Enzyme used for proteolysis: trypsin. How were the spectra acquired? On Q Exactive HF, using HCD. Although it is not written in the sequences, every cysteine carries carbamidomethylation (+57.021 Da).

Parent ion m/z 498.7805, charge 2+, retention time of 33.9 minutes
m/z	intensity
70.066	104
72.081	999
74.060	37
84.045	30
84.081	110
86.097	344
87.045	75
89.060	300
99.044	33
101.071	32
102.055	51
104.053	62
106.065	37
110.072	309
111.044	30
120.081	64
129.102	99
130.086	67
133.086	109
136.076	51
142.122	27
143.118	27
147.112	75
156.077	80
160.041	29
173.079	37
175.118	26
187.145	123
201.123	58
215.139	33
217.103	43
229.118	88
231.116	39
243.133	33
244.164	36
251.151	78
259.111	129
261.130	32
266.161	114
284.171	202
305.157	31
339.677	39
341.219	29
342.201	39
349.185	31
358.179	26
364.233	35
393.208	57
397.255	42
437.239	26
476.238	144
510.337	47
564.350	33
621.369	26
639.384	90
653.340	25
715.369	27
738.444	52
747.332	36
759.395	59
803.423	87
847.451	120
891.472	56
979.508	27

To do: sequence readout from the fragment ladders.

Precursor neutral mass is 995.546 Da (m/z 498.7805, charge state 2+).

y ladder as read from the C-terminus, with water plus a proton (19.018) as the base:
y1 147.112: +128.094 = K
y2 284.171: +137.059 = H
y3 397.255: +113.084 = L/I
y4 510.337: +113.082 = L/I
y5 639.384: +129.047 = E
y6 738.444: +99.060 = V
Step from the last y ion to MH+: 258.11 = a gap of unknown composition

Series: b; read from: N-terminus; start: a proton (1.007):
b1 160.041: +159.034 = M with the terminal +27.99
b2 259.111: +99.070 = V
b3 358.179: +99.068 = V

Match: [Formyl]-MVVELLHK, calculated mass 995.547 Da. The steps do not tell L from I, so the letters chosen there are not shown by the ladders.

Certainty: high
Assignments:
imm. V	72.081
imm. E-H2O	84.045
imm. K-NH3	84.081
imm. L/I	86.097
imm. E	102.055
imm. M	104.053
imm. H	110.072
y1-H2O	129.102
y1-NH3	130.086
y1	147.112
b1	160.041
int VE-CO	201.123
int EL-CO	215.139
int VE	229.118
a2	231.116
int EL	243.133
int LH	251.151
b2	259.111
y2-H2O	266.161
y2	284.171
int VEL	342.201
b3	358.179
int LLH	364.233
y3	397.255
y4	510.337
y5-H2O	621.369
y5	639.384
y6	738.444